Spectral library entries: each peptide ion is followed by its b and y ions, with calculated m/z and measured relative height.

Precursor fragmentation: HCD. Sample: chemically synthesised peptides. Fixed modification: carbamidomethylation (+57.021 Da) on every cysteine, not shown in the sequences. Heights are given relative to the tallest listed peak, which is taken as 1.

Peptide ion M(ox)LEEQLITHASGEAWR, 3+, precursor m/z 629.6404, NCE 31
175.119|1.00 y1
261.127|0.21 b2
390.169|0.16 b3
457.217|0.34 y8^2
507.741|0.26 y9^2
564.283|0.30 y10^2
618.299|0.15 y5
620.825|0.34 y11^2
684.855|0.12 y12^2
705.331|0.59 y6
749.376|0.47 y13^2
776.369|0.51 y7
813.897|0.57 y14^2
870.439|0.25 y15^2
913.427|0.35 y8
1014.475|0.68 y9
1127.559|0.32 y10
1240.643|0.10 y11

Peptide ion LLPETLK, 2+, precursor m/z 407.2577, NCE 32
147.113|0.02 y1
260.197|0.15 y2
294.174|0.09 y5^2
350.716|1.00 y6^2
490.287|0.01 y4
554.318|0.02 b5
587.340|0.09 y5
700.424|0.28 y6

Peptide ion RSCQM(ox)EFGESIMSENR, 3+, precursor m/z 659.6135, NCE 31
175.119|0.11 y1
289.162|0.11 y2
404.657|0.08 b6^2
418.204|0.06 y3
505.237|0.57 y4
532.230|0.20 b4
636.277|1.00 y5
679.265|0.11 b5
749.361|0.23 y6
808.308|0.47 b6
836.393|0.40 y7
955.376|0.20 b7
965.436|0.20 y8
1012.398|0.11 b8
1022.457|0.28 y9
1141.440|0.10 b9
1228.472|0.07 b10

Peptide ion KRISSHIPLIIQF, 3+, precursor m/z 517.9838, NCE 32
166.086|0.51 y1
294.145|0.06 y2
355.209|0.04 b6^2
407.229|0.01 y3
411.751|0.28 b7^2
460.277|0.24 b8^2
516.819|1.00 b9^2
572.352|0.01 b5
573.361|0.94 b10^2
629.903|0.18 b11^2
693.933|0.05 b12^2
709.410|0.07 b6
822.494|0.36 b7
1032.631|0.04 b9
1145.715|0.03 b10
1258.799|0.01 b11

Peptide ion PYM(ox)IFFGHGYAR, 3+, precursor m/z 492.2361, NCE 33
175.119|0.26 y1
246.156|0.05 y2
261.123|0.41 b2
302.154|0.47 y5^2
330.664|0.16 y6^2
404.198|0.31 y7^2
409.219|0.08 y3
466.241|1.00 y4
477.733|0.44 y8^2
521.243|0.15 b4
534.275|0.31 y9^2
603.300|0.28 y5
607.792|0.25 y10^2
660.321|0.73 y6
668.311|0.09 b5
689.324|0.20 y11^2
807.390|0.63 y7
954.458|0.59 y8
1067.542|0.23 y9

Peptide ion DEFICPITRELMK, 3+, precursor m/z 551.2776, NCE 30
147.113|0.55 y1
245.077|0.58 b2
391.237|0.04 y3
392.145|0.13 b3
494.286|0.43 y8^2
574.302|0.93 y9^2
630.844|0.55 y10^2
676.381|0.06 y5
704.378|1.00 y11^2
777.429|0.06 y6
890.513|0.06 y7
987.566|0.28 y8

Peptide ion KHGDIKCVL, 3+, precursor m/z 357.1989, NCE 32
132.102|1.00 y1
133.584|0.05 b2^2
219.608|0.17 b4^2
266.161|0.31 b2
276.150|0.02 b5^2
323.183|0.07 b3
340.198|0.20 b6^2
391.201|0.04 y3
420.213|0.25 b7^2
438.210|0.46 b4
469.747|0.03 b8^2
519.296|0.08 y4
551.294|0.58 b5
679.389|0.23 b6